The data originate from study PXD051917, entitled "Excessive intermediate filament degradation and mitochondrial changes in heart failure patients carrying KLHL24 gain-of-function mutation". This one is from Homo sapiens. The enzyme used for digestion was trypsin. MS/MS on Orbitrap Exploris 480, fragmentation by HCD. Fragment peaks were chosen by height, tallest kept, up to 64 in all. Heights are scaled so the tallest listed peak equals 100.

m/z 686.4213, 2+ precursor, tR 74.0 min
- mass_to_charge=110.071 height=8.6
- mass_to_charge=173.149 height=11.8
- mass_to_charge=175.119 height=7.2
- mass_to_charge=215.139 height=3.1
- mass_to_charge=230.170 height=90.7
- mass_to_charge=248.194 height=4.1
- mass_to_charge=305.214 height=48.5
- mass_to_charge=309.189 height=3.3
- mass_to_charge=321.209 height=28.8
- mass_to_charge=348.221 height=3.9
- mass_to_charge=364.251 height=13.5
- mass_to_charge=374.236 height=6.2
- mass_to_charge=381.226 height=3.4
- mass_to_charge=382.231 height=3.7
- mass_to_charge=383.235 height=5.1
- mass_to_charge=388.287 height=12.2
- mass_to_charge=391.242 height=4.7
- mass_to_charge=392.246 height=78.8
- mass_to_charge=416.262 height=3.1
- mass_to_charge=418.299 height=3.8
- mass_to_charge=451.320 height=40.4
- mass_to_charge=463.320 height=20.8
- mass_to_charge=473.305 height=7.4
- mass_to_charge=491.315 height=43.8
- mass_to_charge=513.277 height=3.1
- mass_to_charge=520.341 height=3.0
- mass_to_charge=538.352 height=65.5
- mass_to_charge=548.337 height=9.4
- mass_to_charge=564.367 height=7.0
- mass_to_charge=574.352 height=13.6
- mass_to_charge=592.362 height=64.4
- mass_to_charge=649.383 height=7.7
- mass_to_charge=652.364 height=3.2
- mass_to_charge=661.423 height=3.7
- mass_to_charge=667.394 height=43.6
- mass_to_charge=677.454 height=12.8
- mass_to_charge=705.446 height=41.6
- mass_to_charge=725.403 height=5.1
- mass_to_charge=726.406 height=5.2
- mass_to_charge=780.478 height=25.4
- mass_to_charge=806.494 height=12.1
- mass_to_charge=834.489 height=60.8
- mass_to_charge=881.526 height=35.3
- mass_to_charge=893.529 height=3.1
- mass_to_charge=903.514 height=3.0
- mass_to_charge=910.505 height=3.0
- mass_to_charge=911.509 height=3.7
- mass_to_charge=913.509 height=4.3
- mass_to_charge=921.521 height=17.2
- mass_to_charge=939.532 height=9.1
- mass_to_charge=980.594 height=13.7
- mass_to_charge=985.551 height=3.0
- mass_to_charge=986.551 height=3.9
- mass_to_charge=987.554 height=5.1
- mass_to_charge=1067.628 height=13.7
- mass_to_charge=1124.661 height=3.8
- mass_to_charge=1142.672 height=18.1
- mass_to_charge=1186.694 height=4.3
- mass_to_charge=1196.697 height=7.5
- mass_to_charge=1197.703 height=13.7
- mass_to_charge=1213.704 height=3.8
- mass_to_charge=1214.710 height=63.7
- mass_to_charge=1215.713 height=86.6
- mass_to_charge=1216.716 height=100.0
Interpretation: [+304.2071]-SVTLESK[+304.2071]
Conf.: firm
Modifications: a TMTpro tag on the N-terminus and a TMTpro tag on K7 | Monoisotopic mass: 1370.8266 Da | Cleavages seen: 6 of 6 | Protein match: Small ribosomal subunit protein uS9m (MRPS9, P82933) | Location: 247-253 | Taxon: Homo sapiens | Neutral mass: 1370.828 Da | Order not fixed by the main ion series: none
Identified fragments: 451.320 -> y1 | 538.352 -> y2 | 667.394 -> y3 | 780.478 -> y4 | 881.526 -> y5 | 980.594 -> y6 | 392.246 -> b1 | 491.315 -> b2 | 592.362 -> b3 | 705.446 -> b4 | 834.489 -> b5 | 921.521 -> b6 | 520.341 -> y2-18 | 649.383 -> y3-18 | 382.231 -> y4-17^2 | 473.305 -> b2-18 | 574.352 -> b3-18 | 903.514 -> b6-18 | 364.251 -> a1 | 463.320 -> a2 | 564.367 -> a3 | 677.454 -> a4 | 806.494 -> a5 | 893.529 -> a6 | 215.139 -> TL internal | 305.214 -> cleaved tag